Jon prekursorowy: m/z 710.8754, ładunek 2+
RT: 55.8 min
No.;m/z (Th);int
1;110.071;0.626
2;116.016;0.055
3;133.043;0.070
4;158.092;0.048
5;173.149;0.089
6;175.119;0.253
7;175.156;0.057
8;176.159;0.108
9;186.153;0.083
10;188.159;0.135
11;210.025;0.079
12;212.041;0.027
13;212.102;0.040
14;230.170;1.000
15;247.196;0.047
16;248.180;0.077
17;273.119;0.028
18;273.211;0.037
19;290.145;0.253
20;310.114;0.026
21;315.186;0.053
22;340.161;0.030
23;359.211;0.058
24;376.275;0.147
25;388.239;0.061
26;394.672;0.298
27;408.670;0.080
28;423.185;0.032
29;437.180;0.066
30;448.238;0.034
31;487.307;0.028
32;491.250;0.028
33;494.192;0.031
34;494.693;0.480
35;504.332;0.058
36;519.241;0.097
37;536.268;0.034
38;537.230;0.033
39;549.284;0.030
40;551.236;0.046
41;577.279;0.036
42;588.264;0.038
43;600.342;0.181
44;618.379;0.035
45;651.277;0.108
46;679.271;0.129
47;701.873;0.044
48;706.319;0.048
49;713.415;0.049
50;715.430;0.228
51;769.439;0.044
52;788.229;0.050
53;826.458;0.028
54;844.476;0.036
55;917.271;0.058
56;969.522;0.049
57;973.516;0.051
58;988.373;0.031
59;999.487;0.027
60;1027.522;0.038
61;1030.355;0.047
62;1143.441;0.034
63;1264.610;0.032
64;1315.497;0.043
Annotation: 230.170 intact tag; 376.275 y1; 448.238 b1; 487.307 y2-NH3; 504.332 y2; 549.284 a2; 577.279 b2; 618.379 y3; 701.873 parent-H2O 2+; 706.319 b3; 715.430 y4; 826.458 y5-H2O; 844.476 y5; 973.516 y6
Likeliest peptide: (+229.16)-W(+31.99)EEPNQK(+229.16)
Reliability: 40%

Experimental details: The biological source of the sample is Bos taurus. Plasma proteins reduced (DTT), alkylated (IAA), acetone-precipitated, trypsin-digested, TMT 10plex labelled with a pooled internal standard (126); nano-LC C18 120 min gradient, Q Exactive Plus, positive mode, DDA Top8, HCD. Sample conditions: strain: Holstein; material: blood plasma. The digest was prepared with trypsin. For these measurements the instrument was Q Exactive Plus.